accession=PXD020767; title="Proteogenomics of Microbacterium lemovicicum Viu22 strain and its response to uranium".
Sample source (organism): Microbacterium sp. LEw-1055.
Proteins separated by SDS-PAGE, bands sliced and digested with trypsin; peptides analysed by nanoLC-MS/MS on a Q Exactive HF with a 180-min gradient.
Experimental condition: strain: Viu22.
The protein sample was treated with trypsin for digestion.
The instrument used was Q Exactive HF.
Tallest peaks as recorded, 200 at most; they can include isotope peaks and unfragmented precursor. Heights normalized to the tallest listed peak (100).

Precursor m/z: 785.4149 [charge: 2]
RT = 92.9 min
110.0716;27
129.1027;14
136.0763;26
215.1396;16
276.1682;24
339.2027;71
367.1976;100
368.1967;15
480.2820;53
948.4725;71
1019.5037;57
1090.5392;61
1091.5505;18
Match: [-17.0265]-QAAILAAGGSITQETR (confidence 90%)
PTMs: cyclisation to pyroglutamate on the N-terminus | Mass error: -0.4 ppm | Explained intensity: 85% | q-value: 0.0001 | Measured neutral mass: 1568.815 Da | Residues whose order the peaks leave open: Q1-I4, G8-E14, T15-R16
Ion assignments: 215.1396 (int(IT)) | 276.1682 (y2) | 339.2027 (a4) | 367.1976 (b4) | 480.2820 (b5) | 948.4725 (y9) | 1019.5037 (y10) | 1090.5392 (y11) | 1091.5505 (y11 isotope)